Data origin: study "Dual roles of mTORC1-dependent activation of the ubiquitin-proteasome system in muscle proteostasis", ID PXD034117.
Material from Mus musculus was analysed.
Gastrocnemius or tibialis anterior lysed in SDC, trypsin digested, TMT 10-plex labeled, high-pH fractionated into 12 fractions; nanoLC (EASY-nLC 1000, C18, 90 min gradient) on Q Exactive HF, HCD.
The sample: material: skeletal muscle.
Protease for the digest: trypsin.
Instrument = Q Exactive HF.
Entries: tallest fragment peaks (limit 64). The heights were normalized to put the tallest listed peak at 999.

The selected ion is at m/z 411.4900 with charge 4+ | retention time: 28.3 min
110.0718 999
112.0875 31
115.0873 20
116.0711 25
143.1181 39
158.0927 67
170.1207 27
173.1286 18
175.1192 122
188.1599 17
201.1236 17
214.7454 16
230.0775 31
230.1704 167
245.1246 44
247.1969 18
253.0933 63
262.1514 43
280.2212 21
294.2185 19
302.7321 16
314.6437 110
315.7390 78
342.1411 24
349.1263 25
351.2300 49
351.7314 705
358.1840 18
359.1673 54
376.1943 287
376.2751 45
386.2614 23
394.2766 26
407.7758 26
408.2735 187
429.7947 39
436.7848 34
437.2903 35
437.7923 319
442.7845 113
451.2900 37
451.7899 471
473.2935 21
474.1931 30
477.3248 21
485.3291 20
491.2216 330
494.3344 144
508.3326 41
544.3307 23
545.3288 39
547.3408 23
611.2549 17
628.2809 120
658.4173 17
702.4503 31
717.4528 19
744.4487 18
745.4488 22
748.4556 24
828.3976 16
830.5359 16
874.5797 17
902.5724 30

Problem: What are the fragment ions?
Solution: 175.12 [y1] | 262.15 [y2] | 376.19 [y3] | 491.22 [y4] | 628.28 [y5] | 314.64 [y5^2+] | 828.40 [y7] | 294.22 [b1^2+] | 702.45 [b2] | 351.73 [b2^2+] | 408.27 [b3^2+] | 902.57 [b4] | 451.79 [b4^2+] | 508.33 [b5^2+] | 158.09 [y1-NH3] | 245.12 [y2-NH3] | 358.18 [y3-H2O] | 359.17 [y3-NH3] | 474.19 [y4-NH3] | 611.25 [y5-NH3] | 442.78 [b4-H2O^2+] | 874.58 [a4] | 173.13 [internal LS-CO] | 201.12 [internal LS] | 230.08 [internal DN] | 253.09 [internal HD] | 110.07 [imm. H] | 112.09 [imm. R-NH3] | 230.17 [tag ion]

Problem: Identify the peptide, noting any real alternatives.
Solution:
1. [TMT6plex]-K[TMT6plex]DLSIHDNSR (confidence 0.99)

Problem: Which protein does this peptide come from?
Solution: Protein unc-45 homolog B (Unc45b, Q8CGY6), residues 310 to 319.

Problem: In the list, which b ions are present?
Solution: b1, b2, b3, b4 and b5.